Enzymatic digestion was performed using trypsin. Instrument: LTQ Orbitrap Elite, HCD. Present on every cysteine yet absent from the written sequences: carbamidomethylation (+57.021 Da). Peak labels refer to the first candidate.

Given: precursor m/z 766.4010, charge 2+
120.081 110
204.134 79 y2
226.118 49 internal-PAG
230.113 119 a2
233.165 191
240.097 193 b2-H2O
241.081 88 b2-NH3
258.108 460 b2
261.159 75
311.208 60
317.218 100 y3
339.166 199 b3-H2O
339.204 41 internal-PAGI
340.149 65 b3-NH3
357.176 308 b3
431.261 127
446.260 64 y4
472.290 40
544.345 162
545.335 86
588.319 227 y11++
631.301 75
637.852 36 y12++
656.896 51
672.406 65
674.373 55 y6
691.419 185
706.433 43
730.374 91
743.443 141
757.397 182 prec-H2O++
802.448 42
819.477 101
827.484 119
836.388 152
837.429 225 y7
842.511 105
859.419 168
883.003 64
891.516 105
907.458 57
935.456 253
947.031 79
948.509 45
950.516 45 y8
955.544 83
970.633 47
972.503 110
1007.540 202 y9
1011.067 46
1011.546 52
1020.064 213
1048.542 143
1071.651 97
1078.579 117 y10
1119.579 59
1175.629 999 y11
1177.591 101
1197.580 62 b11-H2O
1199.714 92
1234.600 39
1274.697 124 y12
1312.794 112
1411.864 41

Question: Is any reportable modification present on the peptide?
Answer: None to report.

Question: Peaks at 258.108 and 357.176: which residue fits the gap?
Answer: The step is 99.068; valine (V) has residue mass 99.068 and matches it.

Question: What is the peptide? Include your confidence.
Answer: QEVPAGIYEVEIGK 99%

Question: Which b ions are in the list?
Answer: b2 and b3.

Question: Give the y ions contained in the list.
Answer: y2, y3, y4, y6, y7, y8, y9, y10, y11 and y12.

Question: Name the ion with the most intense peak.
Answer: The annotation at m/z 1175.629 is y11, which stands for the last 11 residues (PAGIYEVEIGK), charge 1+.

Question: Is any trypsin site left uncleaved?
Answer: No.